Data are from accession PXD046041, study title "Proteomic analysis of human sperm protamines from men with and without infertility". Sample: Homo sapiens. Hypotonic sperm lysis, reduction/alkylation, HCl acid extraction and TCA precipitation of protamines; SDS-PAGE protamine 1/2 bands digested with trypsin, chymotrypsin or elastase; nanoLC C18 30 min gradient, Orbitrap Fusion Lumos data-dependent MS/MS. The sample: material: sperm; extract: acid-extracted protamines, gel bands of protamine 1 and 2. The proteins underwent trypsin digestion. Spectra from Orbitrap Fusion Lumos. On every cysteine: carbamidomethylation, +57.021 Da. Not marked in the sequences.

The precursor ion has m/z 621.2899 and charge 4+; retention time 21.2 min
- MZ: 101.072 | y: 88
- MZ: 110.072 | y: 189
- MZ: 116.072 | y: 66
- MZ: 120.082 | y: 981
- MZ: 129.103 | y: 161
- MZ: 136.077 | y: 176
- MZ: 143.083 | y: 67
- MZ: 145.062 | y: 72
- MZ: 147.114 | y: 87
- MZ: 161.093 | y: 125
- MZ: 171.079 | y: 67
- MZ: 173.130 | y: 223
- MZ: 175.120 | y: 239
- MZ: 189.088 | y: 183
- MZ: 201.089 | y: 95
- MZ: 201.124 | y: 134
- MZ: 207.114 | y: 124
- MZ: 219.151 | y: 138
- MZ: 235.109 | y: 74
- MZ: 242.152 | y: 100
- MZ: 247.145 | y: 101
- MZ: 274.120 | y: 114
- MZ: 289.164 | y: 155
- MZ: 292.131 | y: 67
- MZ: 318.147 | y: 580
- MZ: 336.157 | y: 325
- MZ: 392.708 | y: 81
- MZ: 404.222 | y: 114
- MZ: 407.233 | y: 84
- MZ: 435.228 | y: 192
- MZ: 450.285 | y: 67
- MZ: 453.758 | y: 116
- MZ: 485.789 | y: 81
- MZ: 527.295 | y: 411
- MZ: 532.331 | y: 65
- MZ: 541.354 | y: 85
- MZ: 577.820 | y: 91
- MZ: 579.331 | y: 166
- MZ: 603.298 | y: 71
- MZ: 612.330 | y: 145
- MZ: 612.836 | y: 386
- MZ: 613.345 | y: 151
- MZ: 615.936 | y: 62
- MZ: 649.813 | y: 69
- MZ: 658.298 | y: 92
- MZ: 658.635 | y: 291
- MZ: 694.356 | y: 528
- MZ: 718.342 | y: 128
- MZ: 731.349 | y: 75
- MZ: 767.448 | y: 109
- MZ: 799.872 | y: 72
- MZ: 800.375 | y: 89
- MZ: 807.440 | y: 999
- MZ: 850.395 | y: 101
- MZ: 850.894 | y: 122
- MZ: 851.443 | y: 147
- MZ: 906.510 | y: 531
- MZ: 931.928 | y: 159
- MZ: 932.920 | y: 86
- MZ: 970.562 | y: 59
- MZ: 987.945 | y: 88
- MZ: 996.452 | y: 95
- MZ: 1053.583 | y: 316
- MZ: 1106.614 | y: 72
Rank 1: not identified
Measured neutral mass: 2481.130 Da